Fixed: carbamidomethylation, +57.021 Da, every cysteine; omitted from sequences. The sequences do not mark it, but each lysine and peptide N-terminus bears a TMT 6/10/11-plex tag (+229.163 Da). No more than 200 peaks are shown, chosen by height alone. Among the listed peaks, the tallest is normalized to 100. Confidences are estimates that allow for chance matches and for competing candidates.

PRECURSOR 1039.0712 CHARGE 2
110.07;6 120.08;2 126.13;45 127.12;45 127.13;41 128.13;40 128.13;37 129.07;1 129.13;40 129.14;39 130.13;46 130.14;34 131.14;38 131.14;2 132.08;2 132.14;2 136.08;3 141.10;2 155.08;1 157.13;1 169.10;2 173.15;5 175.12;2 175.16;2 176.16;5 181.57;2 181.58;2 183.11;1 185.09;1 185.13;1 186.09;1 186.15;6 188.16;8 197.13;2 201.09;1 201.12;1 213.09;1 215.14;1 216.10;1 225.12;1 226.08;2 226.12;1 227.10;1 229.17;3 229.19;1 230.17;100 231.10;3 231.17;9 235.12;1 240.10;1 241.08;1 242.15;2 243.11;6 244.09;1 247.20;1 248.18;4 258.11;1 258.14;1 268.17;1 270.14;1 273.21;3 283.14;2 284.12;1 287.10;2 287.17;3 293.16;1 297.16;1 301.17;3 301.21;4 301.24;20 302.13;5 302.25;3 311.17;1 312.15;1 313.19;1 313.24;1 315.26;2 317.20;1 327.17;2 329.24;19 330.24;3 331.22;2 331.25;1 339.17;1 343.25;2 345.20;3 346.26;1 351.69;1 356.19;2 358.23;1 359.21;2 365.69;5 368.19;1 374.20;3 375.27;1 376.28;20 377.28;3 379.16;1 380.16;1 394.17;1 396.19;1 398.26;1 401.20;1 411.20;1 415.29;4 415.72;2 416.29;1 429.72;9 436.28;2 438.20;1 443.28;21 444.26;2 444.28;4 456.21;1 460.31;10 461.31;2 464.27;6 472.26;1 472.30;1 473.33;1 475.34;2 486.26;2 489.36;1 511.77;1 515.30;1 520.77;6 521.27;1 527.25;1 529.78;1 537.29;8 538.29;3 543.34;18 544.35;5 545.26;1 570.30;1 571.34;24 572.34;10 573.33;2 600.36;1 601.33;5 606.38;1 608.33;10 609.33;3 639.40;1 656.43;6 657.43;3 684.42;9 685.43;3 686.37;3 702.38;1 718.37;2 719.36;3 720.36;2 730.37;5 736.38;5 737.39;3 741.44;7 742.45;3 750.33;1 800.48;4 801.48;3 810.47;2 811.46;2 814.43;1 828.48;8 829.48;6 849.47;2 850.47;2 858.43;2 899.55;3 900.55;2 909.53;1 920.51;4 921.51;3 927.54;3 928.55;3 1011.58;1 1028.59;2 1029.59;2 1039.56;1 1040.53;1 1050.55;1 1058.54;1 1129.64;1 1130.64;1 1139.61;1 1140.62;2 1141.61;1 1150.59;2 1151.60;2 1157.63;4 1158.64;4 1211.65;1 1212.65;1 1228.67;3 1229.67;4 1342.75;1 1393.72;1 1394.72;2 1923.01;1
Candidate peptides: no reliable match

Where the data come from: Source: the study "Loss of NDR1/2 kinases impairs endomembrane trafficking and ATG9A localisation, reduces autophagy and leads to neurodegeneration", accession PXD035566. The sample originates from Mus musculus. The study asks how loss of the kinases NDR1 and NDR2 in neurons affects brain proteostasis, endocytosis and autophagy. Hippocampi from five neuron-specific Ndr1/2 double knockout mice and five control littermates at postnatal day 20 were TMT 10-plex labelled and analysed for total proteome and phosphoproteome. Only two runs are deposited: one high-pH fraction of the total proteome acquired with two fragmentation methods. Conditions of this sample: strain: C57BL/6J background; material: hippocampus; time: postnatal day 20; extract: total proteome (phospho-enrichment flow-through), high-pH reversed-phase fraction; tmt mix: 5 control and 5 Ndr1/2 double knockout hippocampi; fraction: high-pH fraction 4. The protease used was trypsin. Mass spectrometer Orbitrap Eclipse, fragmentation HCD.